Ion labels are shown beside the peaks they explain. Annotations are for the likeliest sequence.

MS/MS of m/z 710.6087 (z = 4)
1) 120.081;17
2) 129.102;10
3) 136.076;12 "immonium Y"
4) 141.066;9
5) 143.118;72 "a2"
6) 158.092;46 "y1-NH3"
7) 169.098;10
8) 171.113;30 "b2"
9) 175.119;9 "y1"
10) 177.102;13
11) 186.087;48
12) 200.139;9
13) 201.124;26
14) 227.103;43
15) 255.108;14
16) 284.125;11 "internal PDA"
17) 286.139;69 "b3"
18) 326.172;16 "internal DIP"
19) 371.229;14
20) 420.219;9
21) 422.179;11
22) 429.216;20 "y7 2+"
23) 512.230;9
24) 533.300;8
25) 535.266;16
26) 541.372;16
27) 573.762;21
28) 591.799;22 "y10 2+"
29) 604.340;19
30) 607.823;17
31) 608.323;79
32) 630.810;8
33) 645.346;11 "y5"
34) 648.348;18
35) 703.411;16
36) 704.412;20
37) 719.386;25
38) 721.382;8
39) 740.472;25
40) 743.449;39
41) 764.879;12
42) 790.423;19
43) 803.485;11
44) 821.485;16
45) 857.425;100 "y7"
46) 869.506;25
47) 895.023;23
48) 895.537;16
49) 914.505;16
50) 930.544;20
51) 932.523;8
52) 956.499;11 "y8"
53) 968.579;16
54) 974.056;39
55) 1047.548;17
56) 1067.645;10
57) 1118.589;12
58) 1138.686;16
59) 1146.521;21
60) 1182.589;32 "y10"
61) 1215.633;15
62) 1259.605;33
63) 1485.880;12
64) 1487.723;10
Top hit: GIDIPAVSHVYNYDLPEVPDAYVHR
Probability correct: 90%
Other contenders: nothing close
Modifications: none | Calculated monoisotopic mass: 2838.3977 Da | Error: +2.8 ppm | Matched intensity: 33% | Bonds covered: 7 of 24 | Observed mass: 2838.406 Da | Residues whose order the peaks leave open: G1-I2, I4-L15, P16-E17, P19-D20, A21-H24
Further peaks fit a co-eluting peptide: NASAFGVPHLAVVEGAAPLALK (3+, m/z 711.40): b2 186.087, y5 541.372, y8 740.472, y9 869.506, y10 968.579, y11 1067.645, y12 1138.686, y15 1485.880

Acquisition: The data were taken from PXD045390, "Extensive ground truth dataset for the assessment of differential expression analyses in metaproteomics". A ground-truth metaproteomics dataset built to benchmark statistical methods for differential protein abundance. Six microbes were grown in biological quadruplicate under one or two conditions (temperature, light, medium, or closely related strains) and their peptides were mixed at defined ratios into three background matrices (mouse feces, sterile corn root, gnotobiotic mouse feces), giving 13 mixes of different complexity in quadruplicate; pure cultures were also measured. The peptides result from digestion with trypsin. Fragmentation was carried out by HCD, with Orbitrap Exploris 480 as the instrument.